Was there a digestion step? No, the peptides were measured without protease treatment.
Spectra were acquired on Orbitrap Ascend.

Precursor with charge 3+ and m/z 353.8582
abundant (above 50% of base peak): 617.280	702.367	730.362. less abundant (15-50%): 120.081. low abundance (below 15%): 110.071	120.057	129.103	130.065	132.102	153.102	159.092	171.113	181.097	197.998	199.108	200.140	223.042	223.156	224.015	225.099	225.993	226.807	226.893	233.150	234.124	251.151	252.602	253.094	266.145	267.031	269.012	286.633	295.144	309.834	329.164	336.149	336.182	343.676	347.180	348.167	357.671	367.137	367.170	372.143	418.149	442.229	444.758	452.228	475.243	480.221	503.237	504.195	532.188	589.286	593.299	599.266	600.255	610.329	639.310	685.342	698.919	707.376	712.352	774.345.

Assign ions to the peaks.
132.102: y1+ | 233.150: y2+ | 251.151: b2+ | 503.237: b4+ | 617.280: b5+ | 730.362: b6+ | 348.167: b3-H2O+ | 599.266: b5-H2O+ | 600.255: b5-NH3+ | 712.352: b6-H2O+ | 223.156: a2+ | 475.243: a4+ | 589.286: a5+ | 702.367: a6+ | 171.113: int. PT-CO | 181.097: int. PT-H2O | 199.108: int. PT | 225.099: int. HD-CO | 253.094: int. HD | 367.137: int. DHN | 480.221: int. DHNI | 504.195: int. HDHN | 110.071: Imm-H

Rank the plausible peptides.
IHDHNIPTL
Assignment confidence: very high, 99%

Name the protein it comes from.
Integrin alpha-L (ITGAL, P20701), residues 961 to 969.

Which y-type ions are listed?
y1 and y2.

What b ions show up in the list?
b2, b4, b5 and b6.

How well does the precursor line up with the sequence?
Calc. m/z 353.8576, error +1.8 ppm.